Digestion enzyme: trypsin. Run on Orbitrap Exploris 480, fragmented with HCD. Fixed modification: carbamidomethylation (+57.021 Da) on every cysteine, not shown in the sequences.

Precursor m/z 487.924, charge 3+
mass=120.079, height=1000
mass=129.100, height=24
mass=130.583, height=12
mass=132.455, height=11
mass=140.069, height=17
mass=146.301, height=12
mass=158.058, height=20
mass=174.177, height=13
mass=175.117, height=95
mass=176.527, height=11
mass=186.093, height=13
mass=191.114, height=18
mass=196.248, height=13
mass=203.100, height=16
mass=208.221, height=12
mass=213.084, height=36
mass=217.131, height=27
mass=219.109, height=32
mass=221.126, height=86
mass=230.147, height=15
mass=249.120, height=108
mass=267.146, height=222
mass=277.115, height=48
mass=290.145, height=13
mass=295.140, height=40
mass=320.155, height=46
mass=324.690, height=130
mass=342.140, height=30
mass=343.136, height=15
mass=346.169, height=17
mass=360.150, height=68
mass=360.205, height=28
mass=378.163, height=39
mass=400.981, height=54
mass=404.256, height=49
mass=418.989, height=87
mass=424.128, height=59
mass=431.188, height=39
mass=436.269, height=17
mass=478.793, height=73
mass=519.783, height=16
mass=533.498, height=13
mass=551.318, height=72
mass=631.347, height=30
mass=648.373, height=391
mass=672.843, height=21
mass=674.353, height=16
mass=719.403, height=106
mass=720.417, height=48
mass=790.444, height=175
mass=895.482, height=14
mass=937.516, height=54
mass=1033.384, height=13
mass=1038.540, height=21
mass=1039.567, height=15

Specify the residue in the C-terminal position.
Arginine, written R.

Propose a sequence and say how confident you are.
FFETFAAPFTKR, almost certain, 99%

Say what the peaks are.
120.079: immonium F; 175.117: y1; 191.114: internal FA-28; 219.109: internal FA; 221.126: internal TF-28; 230.147: internal TK; 249.120: internal TF; 267.146: a2; 277.115: internal FE; 290.145: internal FAA; 295.140: b2; 320.155: internal TFA; 324.690: y5^2; 346.169: internal PFT; 360.150: internal FET-18; 360.205: y6^2; 378.163: internal FET; 404.256: y3; 519.783: y9^2; 551.318: y4; 631.347: y5-17; 648.373: y5; 719.403: y6; 790.444: y7; 937.516: y8

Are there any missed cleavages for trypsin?
Missed cleavages: 1; C-terminal to K11.